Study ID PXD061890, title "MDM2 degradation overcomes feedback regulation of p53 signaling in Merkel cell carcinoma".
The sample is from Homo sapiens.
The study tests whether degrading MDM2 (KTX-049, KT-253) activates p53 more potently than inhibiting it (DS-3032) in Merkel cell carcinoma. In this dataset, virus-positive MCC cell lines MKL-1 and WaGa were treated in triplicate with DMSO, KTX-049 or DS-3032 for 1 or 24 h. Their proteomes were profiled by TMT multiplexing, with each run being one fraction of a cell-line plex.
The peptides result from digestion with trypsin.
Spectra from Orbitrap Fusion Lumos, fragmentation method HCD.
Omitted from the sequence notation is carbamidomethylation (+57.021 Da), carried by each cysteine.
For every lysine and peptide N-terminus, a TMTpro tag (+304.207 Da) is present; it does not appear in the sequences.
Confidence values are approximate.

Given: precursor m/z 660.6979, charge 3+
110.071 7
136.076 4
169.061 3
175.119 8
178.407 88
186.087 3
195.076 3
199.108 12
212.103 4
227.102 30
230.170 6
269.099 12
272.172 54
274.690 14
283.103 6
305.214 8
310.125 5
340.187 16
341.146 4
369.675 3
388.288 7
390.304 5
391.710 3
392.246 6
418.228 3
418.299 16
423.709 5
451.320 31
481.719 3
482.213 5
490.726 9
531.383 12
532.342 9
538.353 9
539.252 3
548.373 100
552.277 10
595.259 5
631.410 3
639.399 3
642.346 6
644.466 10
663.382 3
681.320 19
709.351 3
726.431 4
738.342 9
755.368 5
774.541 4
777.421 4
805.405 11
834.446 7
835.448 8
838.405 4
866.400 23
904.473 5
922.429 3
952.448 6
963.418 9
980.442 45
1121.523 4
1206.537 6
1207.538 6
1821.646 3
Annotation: {"274.69": "y2^2", "305.21": "intact tag", "340.19": "internal-PEL", "341.15": "internal-NPE", "392.25": "b1", "451.32": "y1", "548.37": "y2", "552.28": "b2", "681.32": "b3", "738.34": "b4", "774.54": "y4", "838.41": "a5", "866.40": "b5", "952.45": "a6", "963.42": "b6-NH3", "980.44": "b6", "1206.54": "b8", "1207.54": "b8 M+1"}
First choice: SCEGQNPELLPK [0.99]
Mods: only the fixed ones; Calculated mass: 1979.0643 Da; Explained intensity: 43%; From protein: Anillin (ANLN, Q9NQW6); Protein positions: 308-319; Precursor neutral mass: 1979.072 Da; Stretches of unproven order: P7-E8